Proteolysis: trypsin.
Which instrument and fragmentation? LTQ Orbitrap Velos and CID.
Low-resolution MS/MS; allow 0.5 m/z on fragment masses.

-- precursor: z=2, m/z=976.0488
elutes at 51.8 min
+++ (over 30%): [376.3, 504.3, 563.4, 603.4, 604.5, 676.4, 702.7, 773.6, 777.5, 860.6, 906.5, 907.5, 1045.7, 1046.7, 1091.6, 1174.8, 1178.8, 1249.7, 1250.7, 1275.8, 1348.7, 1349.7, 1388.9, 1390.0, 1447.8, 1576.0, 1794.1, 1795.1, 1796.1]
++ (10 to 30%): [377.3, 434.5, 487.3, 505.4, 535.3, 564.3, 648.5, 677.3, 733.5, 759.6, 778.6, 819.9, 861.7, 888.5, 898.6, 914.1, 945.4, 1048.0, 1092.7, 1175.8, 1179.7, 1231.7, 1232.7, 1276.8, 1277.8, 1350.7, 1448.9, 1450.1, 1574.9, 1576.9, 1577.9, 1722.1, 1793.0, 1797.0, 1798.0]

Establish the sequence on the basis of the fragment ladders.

Precursor m/z 976.0488, charge 2+, neutral mass 1950.083 Da.

In the y series, reading runs from the C-terminus and begins at water plus a proton (19.018):
y1 376.3: +357.3 = K(+229.16)
y2 504.3: +128.0 = Q
y3 603.4: +99.1 = V
y4 702.7: +99.3 = V
y5 773.6: +70.9 = A
y6 860.6: +87.0 = S
y8 1045.7: +185.1 = a gap that fits A + N, or G + Q (order open)
y9 1174.8: +129.1 = E
y10 1275.8: +101.0 = T
y11 1388.9: +113.1 = L/I
y? 1574.9: +186.0 = a gap that fits W, or A + D, or E + G, or S + V (order open)
From the last y ion to the intact peptide (MH+): 376.2 = F with the terminal +229.16

b series read N-terminus first; origin at a proton (1.007):
b1 377.3: +376.3 = F with the terminal +229.16
b2 434.5: +57.2 = G
b3 563.4: +128.9 = E
b4 676.4: +113.0 = L/I
b5 777.5: +101.1 = T
b6 906.5: +129.0 = E
b8 1091.6: +185.1 = a gap that fits A + N, or G + Q (order open)
b9 1178.8: +87.2 = S
b10 1249.7: +70.9 = A
b11 1348.7: +99.0 = V
b12 1447.8: +99.1 = V
b13 1576.0: +128.2 = Q
End of the b ladder to MH+ - H2O: 357.1 = K(+229.16)

Partial sequence: (tmt)-FGELTE<gap 185.1>SAVVQK(tmt). L = Leu or Ile.

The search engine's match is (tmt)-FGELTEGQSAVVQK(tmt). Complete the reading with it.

185.1 Da is GQ, whose residues add up to 185.080.
The peptide's calculated mass is 1950.083 Da.

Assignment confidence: 99%
Identified fragments: y1+ (376.3) | b1+ (377.3) | b2+ (434.5) | y2-NH3+ (487.3) | y2+ (504.3) | y2+ 13C (505.4) | a3+ (535.3) | b3+ (563.4) | b3+ 13C (564.3) | y3+ (603.4) | y3+ 13C (604.5) | a4+ (648.5) | b4+ (676.4) | b4+ 13C (677.3) | y4+ (702.7) | b5-H2O+ or y12++ (759.6) | y5+ (773.6) | b5+ (777.5) | b5+ 13C (778.6) | y6+ (860.6) | y6+ 13C (861.7) | b6-H2O+ (888.5) | b6+ (906.5) | b6+ 13C (907.5) | y8+ (1045.7) | y8+ 13C (1046.7) | b8+ (1091.6) | b8+ 13C (1092.7) | y9+ (1174.8) | y9+ 13C (1175.8) | b9+ (1178.8) | b9+ 13C (1179.7) | b10-H2O+ (1231.7) | b10-NH3+ (1232.7) | b10+ (1249.7) | b10+ 13C (1250.7) | y10+ (1275.8) | y10+ 13C (1276.8) | b11+ (1348.7) | b11+ 13C (1349.7) | y11+ (1388.9) | y11+ 13C (1390.0) | b12+ (1447.8) | b12+ 13C (1448.9) | y13+ (1574.9) | b13+ (1576.0) | b13+ 13C (1576.9)